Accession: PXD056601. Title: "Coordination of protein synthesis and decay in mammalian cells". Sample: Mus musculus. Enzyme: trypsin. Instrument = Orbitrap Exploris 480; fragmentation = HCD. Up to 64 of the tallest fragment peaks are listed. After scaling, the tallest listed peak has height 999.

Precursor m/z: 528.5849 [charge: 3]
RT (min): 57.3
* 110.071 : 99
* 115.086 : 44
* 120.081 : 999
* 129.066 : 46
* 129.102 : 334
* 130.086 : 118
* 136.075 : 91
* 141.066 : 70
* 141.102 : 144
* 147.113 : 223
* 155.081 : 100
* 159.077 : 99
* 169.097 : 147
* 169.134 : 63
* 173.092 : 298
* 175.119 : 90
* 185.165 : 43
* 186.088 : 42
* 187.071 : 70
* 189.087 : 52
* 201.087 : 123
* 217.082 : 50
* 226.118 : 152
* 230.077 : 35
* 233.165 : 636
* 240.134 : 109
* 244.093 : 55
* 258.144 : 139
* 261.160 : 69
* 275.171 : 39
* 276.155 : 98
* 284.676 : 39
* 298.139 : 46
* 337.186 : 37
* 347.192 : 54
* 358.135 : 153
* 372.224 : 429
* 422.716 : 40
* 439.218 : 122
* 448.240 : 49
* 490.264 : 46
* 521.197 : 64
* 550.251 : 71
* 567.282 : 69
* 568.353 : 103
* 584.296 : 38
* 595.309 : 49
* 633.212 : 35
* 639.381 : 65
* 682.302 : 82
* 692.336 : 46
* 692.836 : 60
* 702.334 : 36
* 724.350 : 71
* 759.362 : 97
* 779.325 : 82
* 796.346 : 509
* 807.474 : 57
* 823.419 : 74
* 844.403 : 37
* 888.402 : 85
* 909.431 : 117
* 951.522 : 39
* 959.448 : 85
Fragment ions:
| m/z | ion |
|---|---|
| 147.113 | y1 +K |
| 276.155 | y2 +E |
| 347.192 | y3 +A |
| 448.240 | y4 +T |
| 595.309 | y5 +F |
| 724.350 | y6 +E |
| 823.419 | y7 +V |
| 951.522 | y8 +K |
| 584.296 | y10^2 +SE |
| 692.336 | y12^2 +DT |
| 201.087 | b2 +AE |
| 129.102 | y1-H2O |
| 130.086 | y1-NH3 |
| 258.144 | y2-H2O |
| 173.092 | a2 |
| 120.081 | imm. F |
| 692.836 | y12^2 isotope |
Assignment: AEDTSEKVEFTAEK
Reliability: high, 99%
Mods: none; Chemical formula: C67H106N16O28; Calculated mass: 1582.7362 Da; Precursor error: -2.1 ppm; Share of listed intensity explained: 37%; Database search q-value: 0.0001; Protein's organism: Mus musculus; Order taken from the database: A1-E2, D3-T4, S5-E6
Probable second peptide in the scan: FINDQYEK, charge 2, m/z 528.75; its peaks: b2 261.160, y3 439.218, y5 682.302, y6 796.346, y7 909.431